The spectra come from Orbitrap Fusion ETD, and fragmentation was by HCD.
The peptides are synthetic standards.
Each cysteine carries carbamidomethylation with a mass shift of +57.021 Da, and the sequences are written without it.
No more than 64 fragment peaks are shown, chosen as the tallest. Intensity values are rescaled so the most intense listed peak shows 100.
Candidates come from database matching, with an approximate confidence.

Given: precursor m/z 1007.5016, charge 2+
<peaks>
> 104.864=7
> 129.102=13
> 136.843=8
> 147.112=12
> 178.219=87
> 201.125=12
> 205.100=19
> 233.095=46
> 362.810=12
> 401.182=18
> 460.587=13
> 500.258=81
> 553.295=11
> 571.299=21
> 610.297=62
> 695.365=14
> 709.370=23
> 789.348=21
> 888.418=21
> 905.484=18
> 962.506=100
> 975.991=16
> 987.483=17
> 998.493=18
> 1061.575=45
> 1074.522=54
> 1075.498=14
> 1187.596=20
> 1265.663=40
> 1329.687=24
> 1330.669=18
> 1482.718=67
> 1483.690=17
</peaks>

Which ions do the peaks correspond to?
129.102 y(1)-H2O, 147.112 y(1), 201.125 internal SL, 205.100 a(2), 233.095 b(2), 401.182 b(4)-H2O, 610.297 y(5), 709.370 y(6), 905.484 y(8), 962.506 y(9), 998.493 precursor-H2O^2+, 1061.575 y(10), 1265.663 y(12), 1482.718 y(14)

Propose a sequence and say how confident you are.
TMVSLGCGFVGPVVGGWYK (confidence 0.99)

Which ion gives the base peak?
The annotation at m/z 962.506 is y(9), which stands for the last 9 residues (GPVVGGWYK), charge 1+.

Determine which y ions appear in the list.
y1, y5, y6, y8, y9, y10, y12 and y14.